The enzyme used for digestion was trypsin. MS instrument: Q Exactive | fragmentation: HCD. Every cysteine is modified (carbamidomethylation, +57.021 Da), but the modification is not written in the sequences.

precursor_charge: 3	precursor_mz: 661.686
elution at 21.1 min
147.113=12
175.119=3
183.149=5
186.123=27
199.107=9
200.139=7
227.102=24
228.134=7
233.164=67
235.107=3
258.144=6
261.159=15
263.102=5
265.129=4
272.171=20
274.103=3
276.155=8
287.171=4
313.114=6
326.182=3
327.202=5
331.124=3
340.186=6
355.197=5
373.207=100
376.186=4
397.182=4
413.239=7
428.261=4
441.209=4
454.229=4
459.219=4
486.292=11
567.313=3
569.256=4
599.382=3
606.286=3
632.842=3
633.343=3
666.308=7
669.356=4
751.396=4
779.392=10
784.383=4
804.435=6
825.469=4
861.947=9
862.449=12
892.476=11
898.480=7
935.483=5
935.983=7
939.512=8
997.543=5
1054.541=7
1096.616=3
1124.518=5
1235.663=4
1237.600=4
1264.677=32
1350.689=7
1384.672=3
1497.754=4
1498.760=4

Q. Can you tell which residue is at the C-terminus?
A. K, lysine.

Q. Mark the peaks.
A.
y3 373.207
a2 233.164
y12 1264.677
internal-GK 186.123
internal-PE 227.102
b2 261.159
y1 147.113
y17^2 isotope 862.449
y4 486.292
internal-PE-CO 199.107
y17^2 861.947
y2 276.155
y9 939.512
y18^2 isotope 935.983
y7^2 413.239
y10 1054.541
y2-H2O 258.144
internal-PEI 340.186
y16^2 804.435
internal-FD 263.102
y3-H2O 355.197
y18^2 935.483
b15 isotope 1498.760
y7 825.469
internal-TGK 287.171
b3 376.186
b15 1497.754
y12^2 isotope 633.343
internal-FD-CO 235.107
internal-DGTG 331.124
internal-DGT 274.103
y12^2 632.842
b14 1384.672

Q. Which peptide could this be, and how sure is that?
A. IFDGTGKPIDGGPEIIPEK (prob. 99%)

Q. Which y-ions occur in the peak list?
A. y1, y2, y3, y4, y7, y9, y10, y12, y16, y17 and y18.